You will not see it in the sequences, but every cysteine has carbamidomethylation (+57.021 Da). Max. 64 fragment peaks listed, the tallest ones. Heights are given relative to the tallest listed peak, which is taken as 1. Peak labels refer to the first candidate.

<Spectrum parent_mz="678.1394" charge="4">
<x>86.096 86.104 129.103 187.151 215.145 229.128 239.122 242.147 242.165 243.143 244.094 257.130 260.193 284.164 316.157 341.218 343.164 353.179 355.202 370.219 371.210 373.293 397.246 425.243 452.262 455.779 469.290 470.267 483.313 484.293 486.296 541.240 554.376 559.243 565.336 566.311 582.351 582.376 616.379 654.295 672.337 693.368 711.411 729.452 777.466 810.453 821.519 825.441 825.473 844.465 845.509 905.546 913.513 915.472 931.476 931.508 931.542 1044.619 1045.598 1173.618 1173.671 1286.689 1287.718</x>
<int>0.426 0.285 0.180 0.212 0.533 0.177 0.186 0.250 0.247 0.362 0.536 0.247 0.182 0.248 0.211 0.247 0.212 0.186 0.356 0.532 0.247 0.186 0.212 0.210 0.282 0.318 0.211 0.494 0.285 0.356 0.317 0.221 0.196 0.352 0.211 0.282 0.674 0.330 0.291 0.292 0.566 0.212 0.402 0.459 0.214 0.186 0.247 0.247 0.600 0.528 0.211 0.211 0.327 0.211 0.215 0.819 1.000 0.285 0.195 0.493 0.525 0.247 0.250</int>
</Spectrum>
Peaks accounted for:
260.193: y2 +LK
616.379: y5 +NEL
729.452: y6 +L
844.465: y7 +D
931.508: y8 +S
1173.618: y10 +EI
1286.689: y11 +L
242.147: b2 +IQ
582.351: b5 +QLV
825.441: b7 +QD
913.513: y8-H2O
353.179: b3-NH3
565.336: b5-NH3
341.218: int. QLV
86.096: immonium L/I
Assignment: IQQLVQDIASLTLLEISDLNELLK (highly likely, 90%)
Formula: C121H209N29O40
Intensity explained: 27%
Cleavages seen: 10 of 23
Protein's organism: Homo sapiens
Observed mass: 2708.528 Da
Order not shown by the fragments: I1-Q2, Q3-V5, Q6-D7, I8-L13, E15-I16, N20-L22, L23-K24

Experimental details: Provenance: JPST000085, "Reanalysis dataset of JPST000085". Derived from Homo sapiens. Experimental condition: strain: 585A1 induced pluripotent stem cell line; material: cells. Enzyme: trypsin. The experiment used TripleTOF 5600 as its mass spectrometer.